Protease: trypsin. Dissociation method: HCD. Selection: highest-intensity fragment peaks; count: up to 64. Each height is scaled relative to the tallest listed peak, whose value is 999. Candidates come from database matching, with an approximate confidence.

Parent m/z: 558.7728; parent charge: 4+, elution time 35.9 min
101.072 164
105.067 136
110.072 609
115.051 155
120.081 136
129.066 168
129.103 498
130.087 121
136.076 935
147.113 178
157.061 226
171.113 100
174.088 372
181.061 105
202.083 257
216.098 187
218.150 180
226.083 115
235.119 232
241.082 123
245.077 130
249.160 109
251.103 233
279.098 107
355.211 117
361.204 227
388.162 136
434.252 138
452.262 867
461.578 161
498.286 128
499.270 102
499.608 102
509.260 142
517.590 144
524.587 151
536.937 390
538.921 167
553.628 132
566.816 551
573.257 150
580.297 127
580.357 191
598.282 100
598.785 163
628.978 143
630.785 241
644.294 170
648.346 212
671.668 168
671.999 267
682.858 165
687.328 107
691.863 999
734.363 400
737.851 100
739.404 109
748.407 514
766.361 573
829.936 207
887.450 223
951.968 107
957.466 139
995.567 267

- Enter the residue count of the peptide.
  Residue count: 19.

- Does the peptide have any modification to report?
  Negative.

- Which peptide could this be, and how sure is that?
  NSQEDYLSYHSNTLKPHAK [very high, 99%]

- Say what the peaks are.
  [(691.86, "y12++"), (136.08, "Imm-Y"), (452.26, "y4"), (110.07, "Imm-H"), (566.82, "y10++"), (748.41, "y13++"), (129.10, "y1-H2O"), (174.09, "a2"), (995.57, "y9"), (202.08, "b2"), (251.10, "int. SY"), (235.12, "int. PH"), (887.45, "y15++"), (648.35, "y11++"), (829.94, "y14++"), (580.36, "y5"), (216.10, "int. SQ"), (218.15, "y2"), (147.11, "y1"), (682.86, "y12-H2O++"), (101.07, "Imm-Q"), (461.58, "y12+++"), (434.25, "y4-H2O"), (388.16, "int. SYH"), (553.63, "y14+++"), (245.08, "int. ED"), (498.29, "y9++"), (130.09, "y1-NH3"), (355.21, "y3"), (739.40, "y13-H2O++"), (279.10, "int. DY"), (951.97, "y16++"), (499.61, "y13+++ M+1"), (499.27, "y13+++")]

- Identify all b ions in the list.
  b2.

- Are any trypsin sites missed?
  No.

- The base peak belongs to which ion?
  That peak, m/z 691.863, is y12++: the last 12 residues (SYHSNTLKPHAK), charge 2+.